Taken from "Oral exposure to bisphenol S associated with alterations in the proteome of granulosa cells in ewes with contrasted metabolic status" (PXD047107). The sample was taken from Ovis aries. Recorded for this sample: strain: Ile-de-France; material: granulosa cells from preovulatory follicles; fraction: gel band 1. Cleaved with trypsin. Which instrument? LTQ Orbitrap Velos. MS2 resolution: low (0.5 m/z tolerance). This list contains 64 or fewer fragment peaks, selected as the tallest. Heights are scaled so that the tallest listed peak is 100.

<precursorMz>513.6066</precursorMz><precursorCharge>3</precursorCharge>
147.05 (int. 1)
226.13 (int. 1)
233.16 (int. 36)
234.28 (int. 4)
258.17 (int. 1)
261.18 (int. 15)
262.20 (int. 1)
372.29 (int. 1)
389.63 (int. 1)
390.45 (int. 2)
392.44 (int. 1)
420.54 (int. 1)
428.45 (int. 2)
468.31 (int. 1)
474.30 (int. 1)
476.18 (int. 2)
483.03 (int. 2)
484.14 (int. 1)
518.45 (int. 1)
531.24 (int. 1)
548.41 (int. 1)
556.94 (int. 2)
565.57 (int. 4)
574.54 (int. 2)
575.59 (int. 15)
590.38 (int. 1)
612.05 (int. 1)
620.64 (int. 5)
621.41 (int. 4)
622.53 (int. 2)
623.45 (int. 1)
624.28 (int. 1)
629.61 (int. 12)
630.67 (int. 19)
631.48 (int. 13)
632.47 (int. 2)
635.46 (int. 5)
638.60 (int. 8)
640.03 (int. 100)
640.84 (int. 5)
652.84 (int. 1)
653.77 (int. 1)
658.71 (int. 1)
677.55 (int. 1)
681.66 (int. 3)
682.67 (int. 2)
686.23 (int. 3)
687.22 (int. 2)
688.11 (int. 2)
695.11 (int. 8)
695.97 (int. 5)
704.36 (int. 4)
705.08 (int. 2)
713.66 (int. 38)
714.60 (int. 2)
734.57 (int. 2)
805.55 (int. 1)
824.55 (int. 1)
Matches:
  IFENGPFVSC[Propionamide]VKK (prob. 70%)
Ions assigned: 640.03 [y11++], 713.66 [y12++], 233.16 [a2], 575.59 [y10++], 261.18 [b2], 635.46 [y5], 390.45 [b3]